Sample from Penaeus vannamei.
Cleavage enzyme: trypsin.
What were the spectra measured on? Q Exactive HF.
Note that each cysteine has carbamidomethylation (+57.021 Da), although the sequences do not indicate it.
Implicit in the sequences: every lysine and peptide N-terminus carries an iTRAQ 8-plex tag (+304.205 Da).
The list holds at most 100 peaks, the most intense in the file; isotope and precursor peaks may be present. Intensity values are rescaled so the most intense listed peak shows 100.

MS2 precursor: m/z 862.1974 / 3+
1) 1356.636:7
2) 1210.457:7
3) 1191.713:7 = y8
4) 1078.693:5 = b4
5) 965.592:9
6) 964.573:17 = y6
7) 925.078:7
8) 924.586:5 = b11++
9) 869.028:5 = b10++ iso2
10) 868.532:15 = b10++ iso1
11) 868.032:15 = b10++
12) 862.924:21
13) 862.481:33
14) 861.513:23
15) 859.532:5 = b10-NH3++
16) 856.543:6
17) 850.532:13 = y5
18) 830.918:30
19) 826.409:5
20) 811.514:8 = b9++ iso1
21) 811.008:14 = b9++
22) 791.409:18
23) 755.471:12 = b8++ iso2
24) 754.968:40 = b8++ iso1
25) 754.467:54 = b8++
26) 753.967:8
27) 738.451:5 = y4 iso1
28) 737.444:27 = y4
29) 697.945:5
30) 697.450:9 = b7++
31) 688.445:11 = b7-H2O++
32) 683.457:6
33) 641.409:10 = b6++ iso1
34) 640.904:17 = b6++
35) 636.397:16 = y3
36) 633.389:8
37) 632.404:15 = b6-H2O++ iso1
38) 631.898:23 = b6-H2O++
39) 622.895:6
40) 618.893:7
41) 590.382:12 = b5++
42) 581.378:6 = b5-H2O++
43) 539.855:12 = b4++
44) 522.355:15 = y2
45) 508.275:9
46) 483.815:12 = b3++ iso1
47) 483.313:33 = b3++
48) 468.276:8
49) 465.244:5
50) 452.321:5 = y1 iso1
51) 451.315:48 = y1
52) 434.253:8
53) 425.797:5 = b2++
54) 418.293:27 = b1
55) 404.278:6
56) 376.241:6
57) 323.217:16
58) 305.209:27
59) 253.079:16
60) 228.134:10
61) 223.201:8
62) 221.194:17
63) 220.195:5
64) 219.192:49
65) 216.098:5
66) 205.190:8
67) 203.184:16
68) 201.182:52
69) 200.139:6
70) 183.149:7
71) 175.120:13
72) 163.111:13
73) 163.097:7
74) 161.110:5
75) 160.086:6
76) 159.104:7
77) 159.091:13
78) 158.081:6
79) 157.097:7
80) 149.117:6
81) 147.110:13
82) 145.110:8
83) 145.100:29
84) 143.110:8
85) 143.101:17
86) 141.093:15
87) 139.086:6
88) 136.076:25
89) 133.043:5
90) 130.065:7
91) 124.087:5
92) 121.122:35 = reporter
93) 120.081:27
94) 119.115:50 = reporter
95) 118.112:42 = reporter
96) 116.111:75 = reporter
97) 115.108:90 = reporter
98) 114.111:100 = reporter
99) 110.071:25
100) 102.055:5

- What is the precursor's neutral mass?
  2583.570 Da [(m/z − 1.00728) × 3].

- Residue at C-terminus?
  Residue: lysine (K).

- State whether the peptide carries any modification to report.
  No reportable modification.

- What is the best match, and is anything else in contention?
  IKDLTTININLTNAK
Assignment confidence: 0.99
Also possible: none found

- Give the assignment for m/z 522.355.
  m/z 522.355, ion y2, the last 2 residues (AK), charge 1+.